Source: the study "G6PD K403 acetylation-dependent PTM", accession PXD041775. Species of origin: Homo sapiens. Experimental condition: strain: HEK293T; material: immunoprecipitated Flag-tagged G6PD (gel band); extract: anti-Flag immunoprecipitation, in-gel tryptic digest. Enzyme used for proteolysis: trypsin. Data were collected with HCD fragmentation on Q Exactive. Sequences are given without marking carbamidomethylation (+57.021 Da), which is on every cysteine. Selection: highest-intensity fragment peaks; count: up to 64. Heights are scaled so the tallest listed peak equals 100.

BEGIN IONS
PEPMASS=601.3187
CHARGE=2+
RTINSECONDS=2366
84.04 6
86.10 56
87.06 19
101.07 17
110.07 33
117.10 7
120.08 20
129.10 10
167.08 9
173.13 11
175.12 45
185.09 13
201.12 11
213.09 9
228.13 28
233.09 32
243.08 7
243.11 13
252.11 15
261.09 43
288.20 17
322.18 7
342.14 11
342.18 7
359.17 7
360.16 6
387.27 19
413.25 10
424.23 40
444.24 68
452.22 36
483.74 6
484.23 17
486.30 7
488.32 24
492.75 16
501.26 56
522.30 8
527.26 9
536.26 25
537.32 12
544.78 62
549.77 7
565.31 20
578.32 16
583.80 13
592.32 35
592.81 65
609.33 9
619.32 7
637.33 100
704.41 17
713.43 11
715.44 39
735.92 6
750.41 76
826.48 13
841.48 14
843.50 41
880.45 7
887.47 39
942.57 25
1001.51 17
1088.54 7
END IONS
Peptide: LSNHIS[Formyl]SLFR, 80% or LSNHISS[Formyl]LFR, 10%
From protein: Glucose-6-phosphate 1-dehydrogenase (G6PD, P11413)
Species: Homo sapiens
Observed mass: 1200.623 Da
Assigned peaks (best match):
* 86.10 = Imm-L/I
* 87.06 = Imm-N
* 110.07 = Imm-H
* 120.08 = Imm-F
* 173.13 = a2
* 175.12 = y1
* 201.12 = b2
* 252.11 = internal NH
* 322.18 = y2
* 424.23 = a4
* 444.24 = y7^2+
* 452.22 = b4
* 492.75 = y8-17^2+
* 501.26 = y8^2+
* 522.30 = y4
* 536.26 = y9-17^2+
* 544.78 = y9^2+
* 565.31 = b5
* 592.32 = prec-18^2+
* 592.81 = prec-17^2+
* 619.32 = y5-18
* 637.33 = y5
* 750.41 = y6
* 880.45 = b8
* 887.47 = y7
* 1001.51 = y8
* 1088.54 = y9